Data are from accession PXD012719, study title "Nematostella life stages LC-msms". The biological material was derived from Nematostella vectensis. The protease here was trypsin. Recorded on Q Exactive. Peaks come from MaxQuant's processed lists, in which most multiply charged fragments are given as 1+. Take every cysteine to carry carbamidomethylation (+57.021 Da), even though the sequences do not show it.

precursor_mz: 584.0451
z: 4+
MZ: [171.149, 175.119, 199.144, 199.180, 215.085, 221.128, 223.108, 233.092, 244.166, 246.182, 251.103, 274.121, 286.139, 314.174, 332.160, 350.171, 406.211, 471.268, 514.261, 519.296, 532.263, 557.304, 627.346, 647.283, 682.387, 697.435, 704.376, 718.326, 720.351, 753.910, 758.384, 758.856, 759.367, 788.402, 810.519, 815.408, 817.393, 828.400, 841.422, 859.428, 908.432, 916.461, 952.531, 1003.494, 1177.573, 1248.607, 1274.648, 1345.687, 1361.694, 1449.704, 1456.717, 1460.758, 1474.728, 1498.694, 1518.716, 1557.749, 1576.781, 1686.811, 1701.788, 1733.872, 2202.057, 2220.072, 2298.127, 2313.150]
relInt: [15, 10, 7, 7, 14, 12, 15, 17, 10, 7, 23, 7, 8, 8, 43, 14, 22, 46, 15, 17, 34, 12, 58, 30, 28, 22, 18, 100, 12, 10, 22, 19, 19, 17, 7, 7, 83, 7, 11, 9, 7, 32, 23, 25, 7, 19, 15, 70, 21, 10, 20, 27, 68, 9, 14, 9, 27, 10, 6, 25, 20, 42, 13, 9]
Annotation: y12+ = 1345.687, y13+ = 1474.728, b5+ = 627.346, y19+ = 2220.072, b6+ = 758.384, y3+ = 406.211, y13-H2O+ = 1456.717, y19-H2O+ = 2202.057, b13++ = 758.856, y6+ = 704.376, y4+ = 519.296, y11+ = 1274.648, int LRED = 514.261, b7-H2O+ = 841.422, b15+ = 1686.811, b7+ = 859.428, b13-H2O+ = 1498.694, b5++ = 314.174, y2+ = 246.182, a2+ = 199.180
Potential peptides:
#1 ILREDMTEADRGELGQICVK | 0.99
Elemental formula: C96H165N29O34S2 | Calculated mass: 2332.1515 Da | Cleavages seen: 12 of 19 | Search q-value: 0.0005 | Protein: Acyl-CoA synthetase short-chain family member 3, mitochondrial (NEMVEDRAFT_v1g158601, A7RH51) | Taxon: Nematostella vectensis | Neutral mass: 2332.151 Da | Order not fixed by the main ion series: L2-D5, D10-E13, V19-K20